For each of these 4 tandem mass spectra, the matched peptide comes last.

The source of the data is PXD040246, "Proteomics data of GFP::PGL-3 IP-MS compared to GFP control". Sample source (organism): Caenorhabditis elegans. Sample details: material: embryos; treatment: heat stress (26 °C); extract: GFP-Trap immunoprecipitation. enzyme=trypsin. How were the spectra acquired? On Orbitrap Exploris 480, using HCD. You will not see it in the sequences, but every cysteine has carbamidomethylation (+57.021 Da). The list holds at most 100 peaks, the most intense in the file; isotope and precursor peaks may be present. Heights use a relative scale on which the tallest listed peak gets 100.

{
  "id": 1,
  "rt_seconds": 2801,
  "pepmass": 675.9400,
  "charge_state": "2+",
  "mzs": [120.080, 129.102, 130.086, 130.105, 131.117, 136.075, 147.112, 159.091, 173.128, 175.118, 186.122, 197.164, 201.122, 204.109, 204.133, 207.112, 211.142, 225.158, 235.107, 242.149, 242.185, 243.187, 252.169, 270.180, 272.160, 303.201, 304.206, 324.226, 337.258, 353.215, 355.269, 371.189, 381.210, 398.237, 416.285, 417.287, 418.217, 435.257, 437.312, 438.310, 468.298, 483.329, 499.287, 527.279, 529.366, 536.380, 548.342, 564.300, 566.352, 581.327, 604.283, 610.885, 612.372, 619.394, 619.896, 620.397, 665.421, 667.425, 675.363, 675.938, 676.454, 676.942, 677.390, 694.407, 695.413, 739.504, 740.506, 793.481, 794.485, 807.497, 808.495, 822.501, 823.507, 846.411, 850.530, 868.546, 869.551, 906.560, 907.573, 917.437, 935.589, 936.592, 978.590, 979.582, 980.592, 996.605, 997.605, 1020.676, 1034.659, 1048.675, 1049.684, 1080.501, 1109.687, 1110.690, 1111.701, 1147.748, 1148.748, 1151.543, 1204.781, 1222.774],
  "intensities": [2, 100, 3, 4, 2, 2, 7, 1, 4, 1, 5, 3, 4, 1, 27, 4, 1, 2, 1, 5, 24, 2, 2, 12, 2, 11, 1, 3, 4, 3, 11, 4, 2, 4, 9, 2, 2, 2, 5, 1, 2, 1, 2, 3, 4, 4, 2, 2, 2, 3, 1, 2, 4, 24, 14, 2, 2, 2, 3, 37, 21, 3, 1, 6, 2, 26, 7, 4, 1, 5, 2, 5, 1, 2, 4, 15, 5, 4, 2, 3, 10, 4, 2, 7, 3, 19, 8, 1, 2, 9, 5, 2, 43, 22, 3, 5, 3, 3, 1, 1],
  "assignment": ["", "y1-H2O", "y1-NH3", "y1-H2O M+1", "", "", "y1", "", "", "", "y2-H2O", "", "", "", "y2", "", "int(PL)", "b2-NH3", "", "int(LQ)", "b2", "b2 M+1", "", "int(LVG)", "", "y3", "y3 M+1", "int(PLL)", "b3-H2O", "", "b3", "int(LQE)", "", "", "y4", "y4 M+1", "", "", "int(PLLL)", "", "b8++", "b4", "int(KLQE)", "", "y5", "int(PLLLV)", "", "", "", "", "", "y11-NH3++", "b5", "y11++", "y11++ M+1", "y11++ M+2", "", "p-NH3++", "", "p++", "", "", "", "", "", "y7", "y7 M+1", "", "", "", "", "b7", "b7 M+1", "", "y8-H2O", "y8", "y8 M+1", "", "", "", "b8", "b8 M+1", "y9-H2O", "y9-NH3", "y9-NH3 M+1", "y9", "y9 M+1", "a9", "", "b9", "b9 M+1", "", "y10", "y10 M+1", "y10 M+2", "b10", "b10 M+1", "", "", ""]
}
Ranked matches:
* IKLQEPLLLVGK, almost certain, 99%
Error: +0.6 ppm
From protein: Small ribosomal subunit protein uS9 (rps-16, Q22054)
Species: Caenorhabditis elegans
Order taken from the database: P6-L7

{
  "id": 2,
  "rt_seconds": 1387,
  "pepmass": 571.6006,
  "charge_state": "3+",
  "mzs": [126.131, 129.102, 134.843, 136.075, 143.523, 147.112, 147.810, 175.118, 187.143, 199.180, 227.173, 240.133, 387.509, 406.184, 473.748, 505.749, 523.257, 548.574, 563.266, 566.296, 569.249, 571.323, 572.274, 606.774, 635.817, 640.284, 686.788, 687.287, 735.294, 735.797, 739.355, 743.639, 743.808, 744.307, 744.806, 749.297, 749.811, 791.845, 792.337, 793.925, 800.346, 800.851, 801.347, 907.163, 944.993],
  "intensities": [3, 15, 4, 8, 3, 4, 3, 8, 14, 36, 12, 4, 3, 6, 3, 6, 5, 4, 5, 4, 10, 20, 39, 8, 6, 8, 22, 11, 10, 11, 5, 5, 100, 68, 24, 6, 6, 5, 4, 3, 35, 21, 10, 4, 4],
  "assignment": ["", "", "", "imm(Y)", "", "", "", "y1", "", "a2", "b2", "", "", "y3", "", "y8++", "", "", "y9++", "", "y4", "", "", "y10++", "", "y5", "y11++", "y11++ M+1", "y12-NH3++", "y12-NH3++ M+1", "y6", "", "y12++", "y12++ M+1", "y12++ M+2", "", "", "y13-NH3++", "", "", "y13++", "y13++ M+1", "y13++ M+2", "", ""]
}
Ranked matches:
* LLNCSDRDVAYACR, almost certain, 99%
Error: +1.7 ppm
From protein: DNA-directed RNA polymerase I subunit RPA2 homolog (rpoa-2, Q27493)
Species: Caenorhabditis elegans
Order taken from the database: R7-D8, A12-C13

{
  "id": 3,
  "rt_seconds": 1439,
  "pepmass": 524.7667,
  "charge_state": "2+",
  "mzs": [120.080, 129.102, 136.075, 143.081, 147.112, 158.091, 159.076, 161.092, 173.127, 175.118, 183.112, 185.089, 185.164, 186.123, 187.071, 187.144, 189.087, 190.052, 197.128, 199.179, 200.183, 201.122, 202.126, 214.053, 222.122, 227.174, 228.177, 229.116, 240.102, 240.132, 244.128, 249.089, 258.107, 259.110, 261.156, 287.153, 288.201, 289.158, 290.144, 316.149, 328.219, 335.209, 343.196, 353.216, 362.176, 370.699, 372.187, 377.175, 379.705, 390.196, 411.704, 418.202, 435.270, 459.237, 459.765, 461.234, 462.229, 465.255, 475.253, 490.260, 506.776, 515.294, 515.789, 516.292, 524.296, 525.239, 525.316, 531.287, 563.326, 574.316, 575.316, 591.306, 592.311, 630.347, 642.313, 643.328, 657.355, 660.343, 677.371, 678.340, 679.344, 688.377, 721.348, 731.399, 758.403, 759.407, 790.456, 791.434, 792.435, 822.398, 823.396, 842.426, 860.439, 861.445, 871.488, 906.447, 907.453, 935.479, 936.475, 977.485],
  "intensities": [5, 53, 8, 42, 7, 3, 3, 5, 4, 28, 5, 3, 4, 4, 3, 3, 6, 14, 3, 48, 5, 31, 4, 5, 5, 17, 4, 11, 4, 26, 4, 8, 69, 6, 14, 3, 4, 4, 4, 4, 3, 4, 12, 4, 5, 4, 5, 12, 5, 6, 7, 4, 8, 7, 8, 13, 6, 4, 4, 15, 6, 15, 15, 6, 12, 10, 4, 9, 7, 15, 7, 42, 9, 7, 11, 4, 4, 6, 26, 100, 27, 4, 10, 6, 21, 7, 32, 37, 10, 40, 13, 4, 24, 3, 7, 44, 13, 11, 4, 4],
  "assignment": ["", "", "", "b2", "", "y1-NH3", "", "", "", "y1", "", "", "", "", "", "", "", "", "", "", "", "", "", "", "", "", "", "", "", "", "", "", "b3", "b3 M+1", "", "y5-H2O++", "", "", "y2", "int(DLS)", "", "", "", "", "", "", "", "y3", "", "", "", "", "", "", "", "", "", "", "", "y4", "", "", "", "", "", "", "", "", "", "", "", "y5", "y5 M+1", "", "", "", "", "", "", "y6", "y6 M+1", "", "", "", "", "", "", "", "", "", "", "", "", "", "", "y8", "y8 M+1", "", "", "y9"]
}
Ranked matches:
* AADLSTLSDR, almost certain, 99%
Error: -0.8 ppm
From protein: Leucine-rich PPR motif-containing protein, mitochondrial (mma-1, Q17974)
Species: Caenorhabditis elegans
Order taken from the database: none

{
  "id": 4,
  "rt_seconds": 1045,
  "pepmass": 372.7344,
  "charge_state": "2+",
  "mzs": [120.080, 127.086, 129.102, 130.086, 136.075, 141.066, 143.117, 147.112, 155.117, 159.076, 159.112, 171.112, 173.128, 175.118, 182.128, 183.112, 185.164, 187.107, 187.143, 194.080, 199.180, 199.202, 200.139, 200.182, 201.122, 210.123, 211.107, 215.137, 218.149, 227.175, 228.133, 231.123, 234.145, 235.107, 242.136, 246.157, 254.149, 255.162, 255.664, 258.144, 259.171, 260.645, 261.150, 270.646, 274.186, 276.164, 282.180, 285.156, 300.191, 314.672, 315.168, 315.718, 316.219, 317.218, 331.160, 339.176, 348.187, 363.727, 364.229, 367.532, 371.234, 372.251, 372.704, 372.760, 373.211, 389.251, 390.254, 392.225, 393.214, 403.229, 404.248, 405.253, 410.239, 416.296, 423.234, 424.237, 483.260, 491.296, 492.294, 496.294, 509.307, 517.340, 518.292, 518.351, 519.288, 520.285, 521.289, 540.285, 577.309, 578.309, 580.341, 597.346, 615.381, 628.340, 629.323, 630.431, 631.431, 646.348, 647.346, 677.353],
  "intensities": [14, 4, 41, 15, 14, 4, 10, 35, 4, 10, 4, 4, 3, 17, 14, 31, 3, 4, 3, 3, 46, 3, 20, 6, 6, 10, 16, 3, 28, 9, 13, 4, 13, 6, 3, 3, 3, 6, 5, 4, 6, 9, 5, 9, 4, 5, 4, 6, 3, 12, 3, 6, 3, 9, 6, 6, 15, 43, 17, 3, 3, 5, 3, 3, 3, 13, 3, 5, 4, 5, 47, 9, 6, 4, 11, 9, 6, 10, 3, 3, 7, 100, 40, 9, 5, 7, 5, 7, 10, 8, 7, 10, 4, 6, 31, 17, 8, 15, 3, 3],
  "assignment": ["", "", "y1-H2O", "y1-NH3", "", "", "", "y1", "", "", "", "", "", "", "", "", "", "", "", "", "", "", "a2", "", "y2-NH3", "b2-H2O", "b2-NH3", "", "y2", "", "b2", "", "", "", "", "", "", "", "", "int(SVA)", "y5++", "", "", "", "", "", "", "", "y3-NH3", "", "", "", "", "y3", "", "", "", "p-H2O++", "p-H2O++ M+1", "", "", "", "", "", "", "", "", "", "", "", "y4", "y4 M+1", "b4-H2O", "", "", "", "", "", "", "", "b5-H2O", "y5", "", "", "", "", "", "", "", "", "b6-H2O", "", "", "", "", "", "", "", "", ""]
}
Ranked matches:
* QVISVAK, almost certain, 99%
Error: +0.1 ppm
From protein: Uncharacterized GTP-binding protein C02F5.3 (C02F5.3, P34280)
Species: Caenorhabditis elegans
Order taken from the database: Q1-V2